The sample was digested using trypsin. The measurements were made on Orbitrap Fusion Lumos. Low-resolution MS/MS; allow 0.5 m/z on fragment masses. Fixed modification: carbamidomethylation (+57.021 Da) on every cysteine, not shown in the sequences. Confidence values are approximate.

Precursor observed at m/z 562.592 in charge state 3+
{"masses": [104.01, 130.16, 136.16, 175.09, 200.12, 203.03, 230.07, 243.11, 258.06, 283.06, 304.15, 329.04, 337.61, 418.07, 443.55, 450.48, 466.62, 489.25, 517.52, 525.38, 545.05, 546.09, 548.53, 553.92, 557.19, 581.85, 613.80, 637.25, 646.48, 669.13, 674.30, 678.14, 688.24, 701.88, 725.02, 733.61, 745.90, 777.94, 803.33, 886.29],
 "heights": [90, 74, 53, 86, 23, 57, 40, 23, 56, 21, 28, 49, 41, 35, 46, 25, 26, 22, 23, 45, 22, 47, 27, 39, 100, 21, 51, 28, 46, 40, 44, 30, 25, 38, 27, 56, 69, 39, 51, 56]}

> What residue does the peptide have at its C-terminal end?
Arginine [R].

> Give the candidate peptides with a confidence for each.
1. MAQELYM[Oxidation]EQKNER [firm]

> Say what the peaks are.
- imm. M, 104.01
- imm. Y, 136.16
- y1, 175.09
- b2, 203.03
- y2, 304.15
- y5(2+), 337.61
- y3, 418.07
- y7-H2O(2+), 466.62
- y9(2+), 613.80
- y5, 674.30
- y10(2+), 678.14
- y12(2+), 777.94
- y6, 803.33

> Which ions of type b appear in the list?
b2.